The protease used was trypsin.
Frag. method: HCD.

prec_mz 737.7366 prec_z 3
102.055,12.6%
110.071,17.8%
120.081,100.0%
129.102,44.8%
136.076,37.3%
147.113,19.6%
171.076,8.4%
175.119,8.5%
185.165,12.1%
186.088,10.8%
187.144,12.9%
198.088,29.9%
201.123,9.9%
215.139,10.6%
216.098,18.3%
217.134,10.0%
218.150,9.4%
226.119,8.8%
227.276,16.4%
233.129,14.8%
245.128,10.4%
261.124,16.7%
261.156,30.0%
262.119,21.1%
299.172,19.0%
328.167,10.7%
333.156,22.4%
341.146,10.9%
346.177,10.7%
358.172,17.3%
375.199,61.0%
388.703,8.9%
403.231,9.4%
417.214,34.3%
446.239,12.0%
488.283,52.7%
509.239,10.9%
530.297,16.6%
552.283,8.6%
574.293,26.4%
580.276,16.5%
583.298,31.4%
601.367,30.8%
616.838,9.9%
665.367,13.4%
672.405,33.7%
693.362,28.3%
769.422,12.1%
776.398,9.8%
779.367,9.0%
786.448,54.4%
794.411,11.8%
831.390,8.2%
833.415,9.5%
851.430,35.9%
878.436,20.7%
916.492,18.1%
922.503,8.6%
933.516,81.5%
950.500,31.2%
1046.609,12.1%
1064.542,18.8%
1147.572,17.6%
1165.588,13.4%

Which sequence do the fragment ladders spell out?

The precursor sits at m/z 737.7366 with charge 3+, so the neutral mass is 2210.188 Da.

Here is the y series, read from the C-terminus and starting from water plus a proton (19.018):
y1 147.113: +128.095 = K
y2 261.156: +114.043 = N
y3 375.199: +114.043 = N
y4 488.283: +113.084 = L/I
y5 601.367: +113.084 = L/I
y6 672.405: +71.038 = A
y7 786.448: +114.043 = N
y8 933.516: +147.068 = F
y9 1046.609: +113.093 = L/I
Last y -> MH+ (whole peptide): 1164.59 = an unread stretch

b ions in order from the N-terminus, measured from a proton (1.007):
b2 261.124: +260.117 = possibly L/I + M(+15.99), or P + Y (order not shown)
b4 509.239: +248.115 = possibly F + T (order not shown)
b5 580.276: +71.037 = A
b6 693.362: +113.086 = L/I
b7 794.411: +101.049 = T
b8 851.430: +57.019 = G
b9 950.500: +99.070 = V
b10 1064.542: +114.042 = N
b11 1165.588: +101.046 = T

These singly charged ions give only part of the sequence: [260.117][248.115]ALTGVNTLFNALLNNK. L is written for L/I.

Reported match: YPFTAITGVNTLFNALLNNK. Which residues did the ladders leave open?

YP accounts for the 260.117 gap (calc. 260.116).
FT accounts for the 248.115 gap (calc. 248.116).
Whole peptide: calculated 2210.174 Da, measured 2210.188.

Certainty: fairly confident
Labelled peaks: 120.081 is immonium F | 129.102 is y1-H2O | 136.076 is immonium Y | 147.113 is y1 | 186.088 is int. NA | 187.144 is int. IT-CO | 198.088 is int. NT-H2O | 215.139 is int. IT | 216.098 is int. NT | 217.134 is int. PF-CO | 233.129 is a2 | 245.128 is int. PF | 261.124 is b2 | 261.156 is y2 | 262.119 is int. FN | 299.172 is int. NAL | 328.167 is int. PFT-H2O | 333.156 is int. FNA | 346.177 is int. PFT | 358.172 is y3-NH3 | 375.199 is y3 | 417.214 is int. PFTA | 446.239 is int. LFNA | 488.283 is y4 | 509.239 is b4 | 530.297 is int. PFTAI | 552.283 is a5 | 580.276 is b5 | 601.367 is y5 | 665.367 is a6 | 672.405 is y6 | 693.362 is b6 | 769.422 is y7-NH3 | 776.398 is b7-H2O | 786.448 is y7 | 794.411 is b7 | 833.415 is b8-H2O | 851.430 is b8 | 916.492 is y8-NH3 | 922.503 is a9 | 933.516 is y8 | 950.500 is b9 | 1046.609 is y9 | 1064.542 is b10 | 1147.572 is b11-H2O | 1165.588 is b11